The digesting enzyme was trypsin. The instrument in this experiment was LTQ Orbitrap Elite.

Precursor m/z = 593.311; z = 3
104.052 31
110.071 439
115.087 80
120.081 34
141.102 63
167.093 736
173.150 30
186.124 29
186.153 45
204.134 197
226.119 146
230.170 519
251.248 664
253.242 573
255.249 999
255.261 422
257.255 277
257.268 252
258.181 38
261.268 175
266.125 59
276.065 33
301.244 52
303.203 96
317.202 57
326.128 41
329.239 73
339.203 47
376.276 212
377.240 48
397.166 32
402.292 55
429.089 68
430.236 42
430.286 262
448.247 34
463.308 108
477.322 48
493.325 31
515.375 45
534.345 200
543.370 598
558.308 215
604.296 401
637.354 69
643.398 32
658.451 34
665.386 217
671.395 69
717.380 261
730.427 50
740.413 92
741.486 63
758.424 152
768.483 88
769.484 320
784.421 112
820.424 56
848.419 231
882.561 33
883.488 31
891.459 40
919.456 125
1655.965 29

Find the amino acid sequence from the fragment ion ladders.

Precursor (3+) at m/z 593.311: neutral mass 1776.911 Da.

y ions: C-terminus first, starting mass water plus a proton (19.018):
y1 376.276: +357.258 = K(+229.16)
y2 463.308: +87.032 = S
y3 534.345: +71.037 = A
y4 665.386: +131.041 = M
Subtract the last y ion from the whole peptide (MH+): 1112.53 = a gap (residues unknown)

b-ion series, N-terminus onward, starting at 1.007 (a proton):
b1 329.239: +328.232 = V with the terminal +229.16
b3 604.296: +275.057 = perhaps C(+57.02) + D (order unknown)
b4 717.380: +113.084 = L/I
b5 848.419: +131.039 = M
b6 919.456: +71.037 = A

b 919.456 plus y 665.386 differs from the neutral mass plus two protons by 194.08 = H(+57.02)

These singly charged ions give only part of the sequence: [TMT6plex]-V(275.057 Da)LMAH[Carbamidomethyl]MASK[TMT6plex]. Any L could be I.

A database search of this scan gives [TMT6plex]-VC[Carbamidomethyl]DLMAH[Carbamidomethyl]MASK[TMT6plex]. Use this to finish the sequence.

C[Carbamidomethyl]D accounts for the 275.057 gap (calc. 275.058).
Total: 1776.909 Da calculated, 1776.911 Da from the precursor.

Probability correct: 90%
Fragment matches: 376.28 [y1] | 463.31 [y2] | 534.35 [y3] | 665.39 [y4] | 430.24 [y5²⁺] | 329.24 [b1] | 604.30 [b3] | 717.38 [b4] | 848.42 [b5] | 919.46 [b6] | 301.24 [a1] | 820.42 [a5] | 891.46 [a6] | 397.17 [internal-MAH[Carbamidomethyl]] | 104.05 [imm M] | 110.07 [imm H] | 230.17 [tag ion]